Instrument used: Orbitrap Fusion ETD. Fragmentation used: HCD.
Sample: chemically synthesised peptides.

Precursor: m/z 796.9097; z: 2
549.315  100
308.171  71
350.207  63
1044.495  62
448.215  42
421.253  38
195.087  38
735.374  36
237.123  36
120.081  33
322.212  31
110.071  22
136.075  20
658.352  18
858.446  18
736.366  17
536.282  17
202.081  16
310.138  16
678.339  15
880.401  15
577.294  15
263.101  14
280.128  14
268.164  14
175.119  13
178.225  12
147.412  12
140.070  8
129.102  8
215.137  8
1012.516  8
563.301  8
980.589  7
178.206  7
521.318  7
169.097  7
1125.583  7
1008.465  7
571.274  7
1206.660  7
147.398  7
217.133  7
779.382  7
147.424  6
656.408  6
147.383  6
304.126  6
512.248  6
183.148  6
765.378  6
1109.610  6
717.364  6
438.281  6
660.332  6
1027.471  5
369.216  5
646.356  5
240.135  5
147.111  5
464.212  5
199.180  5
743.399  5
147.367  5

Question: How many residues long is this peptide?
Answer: Number of residues: 15.

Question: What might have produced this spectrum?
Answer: GHLLQPPDPGLTSNF, probability 99%

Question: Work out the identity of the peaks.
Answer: imm H = 110.071; imm F = 120.081; b2 = 195.087; int. SN = 202.081; int. LT = 215.137; y2-NH3 = 263.101; int. PGL = 268.164; y2 = 280.128; b3 = 308.171; int. PPD = 310.138; int. PGLT = 369.216; b4 = 421.253; int. PPDPG = 464.212; a5 = 521.318; b5 = 549.315; b11^2 = 563.301; int. PPDPGL = 577.294; b6 = 646.356; y7-H2O = 717.364; y7 = 735.374; y7 isotope = 736.366; b8 = 858.446; b10 = 1012.516; y10-NH3 = 1027.471; y10 = 1044.495; b11 = 1125.583

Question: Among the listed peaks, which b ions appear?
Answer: b2, b3, b4, b5, b6, b8, b10 and b11.

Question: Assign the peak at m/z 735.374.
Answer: Identity of m/z 735.374: y7 - the last 7 residues (PGLTSNF), charge 1+.